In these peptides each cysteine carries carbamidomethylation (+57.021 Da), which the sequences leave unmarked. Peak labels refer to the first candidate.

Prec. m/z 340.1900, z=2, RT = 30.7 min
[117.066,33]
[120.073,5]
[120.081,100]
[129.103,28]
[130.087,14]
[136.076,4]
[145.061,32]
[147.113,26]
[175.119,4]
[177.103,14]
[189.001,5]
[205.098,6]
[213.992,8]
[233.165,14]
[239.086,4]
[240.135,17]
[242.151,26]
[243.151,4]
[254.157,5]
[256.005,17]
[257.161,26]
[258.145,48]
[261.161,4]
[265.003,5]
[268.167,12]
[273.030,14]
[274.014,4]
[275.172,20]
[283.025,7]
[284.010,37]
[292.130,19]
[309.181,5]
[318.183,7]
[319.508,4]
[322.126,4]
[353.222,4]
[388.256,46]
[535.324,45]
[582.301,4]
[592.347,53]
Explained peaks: y1 (147.113) | y2 (275.172) | y3 (388.256) | y4 (535.324) | y4 2+ (268.167) | y5 (592.347) | b2 (145.061) | b3 (292.130) | y1-H2O (129.103) | y1-NH3 (130.087) | y2-H2O (257.161) | y2-NH3 (258.145) | a2 (117.066) | internal-GF-CO (177.103) | internal-GF (205.098) | internal-FL-CO (233.165) | internal-LQ (242.151) | internal-FL (261.161) | internal-GFL (318.183) | imm F (120.081)
Match: SGFLQK
Estimated confidence: 90%
Close rivals: none
Modifications: none | Molecular formula: C31H50N8O9 | Theoretical neutral mass: 678.3701 Da | Precursor mass error: -6.8 ppm | Explained intensity: 78% | Bond coverage: 5 of 5 | Organism: Homo sapiens | Precursor neutral mass: 678.365 Da | Residues the ladder does not order: none

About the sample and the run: Organism(s): Homo sapiens. Protease: trypsin. Fragmentation was carried out by HCD.